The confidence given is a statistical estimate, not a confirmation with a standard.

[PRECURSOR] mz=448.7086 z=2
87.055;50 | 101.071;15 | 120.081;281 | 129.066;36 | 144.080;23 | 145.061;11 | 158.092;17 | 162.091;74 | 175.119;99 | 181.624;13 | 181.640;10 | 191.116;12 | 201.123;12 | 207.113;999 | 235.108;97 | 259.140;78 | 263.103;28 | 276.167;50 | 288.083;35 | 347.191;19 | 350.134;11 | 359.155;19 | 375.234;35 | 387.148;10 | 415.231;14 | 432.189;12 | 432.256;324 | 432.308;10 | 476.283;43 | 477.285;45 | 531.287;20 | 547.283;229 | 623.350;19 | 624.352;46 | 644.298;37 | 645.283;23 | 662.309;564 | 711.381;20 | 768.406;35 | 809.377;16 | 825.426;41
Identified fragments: {"a2": 207.113, "y6": 662.309, "y4": 432.256, "Imm-F": 120.081, "y5": 547.283, "y1": 175.119, "b2": 235.108, "y2-NH3": 259.140, "y2": 276.167, "y6-H2O": 644.298, "DDG internal": 288.083, "y3": 375.234, "FD internal": 263.103, "y6-NH3": 645.283, "y1-NH3": 158.092, "y7": 809.377, "y4-NH3": 415.231, "VT internal": 201.123, "b3": 350.134, "DDGV internal": 387.148}
Putative IDs:
* SFDDGVTR, probability 99%
PTMs: none
Precursor error: -1.0 ppm
Share of listed intensity explained: 84%
Bond coverage: 7 of 7
Precursor neutral mass: 895.403 Da
Order not fixed by the main ion series: none

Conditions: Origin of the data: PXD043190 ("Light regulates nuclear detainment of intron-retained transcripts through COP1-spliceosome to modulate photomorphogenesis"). The sample was obtained from Arabidopsis thaliana. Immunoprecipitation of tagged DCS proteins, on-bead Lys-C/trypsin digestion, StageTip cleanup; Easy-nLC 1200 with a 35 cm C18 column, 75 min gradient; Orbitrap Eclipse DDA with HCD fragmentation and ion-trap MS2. Sample details: genotype: DCS2 overexpression (YFP tag); treatment: immunoprecipitation bait DCS2 (YFP tag). The protease here was trypsin. Precursor fragmentation: HCD.